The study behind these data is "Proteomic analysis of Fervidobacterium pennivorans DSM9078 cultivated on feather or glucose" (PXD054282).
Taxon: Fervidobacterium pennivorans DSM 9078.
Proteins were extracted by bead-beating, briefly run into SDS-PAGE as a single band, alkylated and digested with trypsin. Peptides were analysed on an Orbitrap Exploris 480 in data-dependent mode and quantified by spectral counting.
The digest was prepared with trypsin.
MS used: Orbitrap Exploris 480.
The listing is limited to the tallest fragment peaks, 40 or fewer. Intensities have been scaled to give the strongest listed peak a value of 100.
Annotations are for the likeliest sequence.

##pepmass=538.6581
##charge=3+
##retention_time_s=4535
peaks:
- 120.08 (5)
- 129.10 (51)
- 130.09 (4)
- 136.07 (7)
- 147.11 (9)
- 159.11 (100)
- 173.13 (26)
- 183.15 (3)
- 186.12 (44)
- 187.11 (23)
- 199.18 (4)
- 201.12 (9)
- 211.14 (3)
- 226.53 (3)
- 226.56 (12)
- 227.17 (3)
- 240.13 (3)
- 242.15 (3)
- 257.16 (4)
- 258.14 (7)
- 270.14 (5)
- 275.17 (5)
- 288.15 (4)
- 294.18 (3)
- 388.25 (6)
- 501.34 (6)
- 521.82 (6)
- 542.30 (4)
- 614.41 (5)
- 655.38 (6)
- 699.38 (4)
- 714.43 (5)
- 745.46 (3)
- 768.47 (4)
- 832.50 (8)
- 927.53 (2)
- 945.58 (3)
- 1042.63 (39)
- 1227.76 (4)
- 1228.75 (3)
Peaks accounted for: y1-18 129.10; y1-17 130.09; y1 147.11; a2 159.11; int(VT-28) 173.13; int(PL-28) 183.15; int(GK) 186.12; b2 187.11; int(LL-28) 199.18; int(VT) 201.12; int(PL) 211.14; int(LL) 227.17; int(LQ) 242.15; y2-18 257.16; y2-17 258.14; b3-18 270.14; y2 275.17; b3 288.15; y3 388.25; y4 501.34; y9^2 521.82; int(PLSML) 542.30; int(PLSMLL) 655.38; y13^2 714.43; y6 745.46; y7 832.50; y8 945.58; y9 1042.63
Top hit: SVTVGKPLSMLLLQK
Reliability: 0.99
Modifications: none; Calculated mass: 1612.9586 Da; Precursor mass error: -3.8 ppm; Intensity explained: 88%; Observed mass: 1612.952 Da; Order not shown by the fragments: S1-V2, V4-K6, M10-L11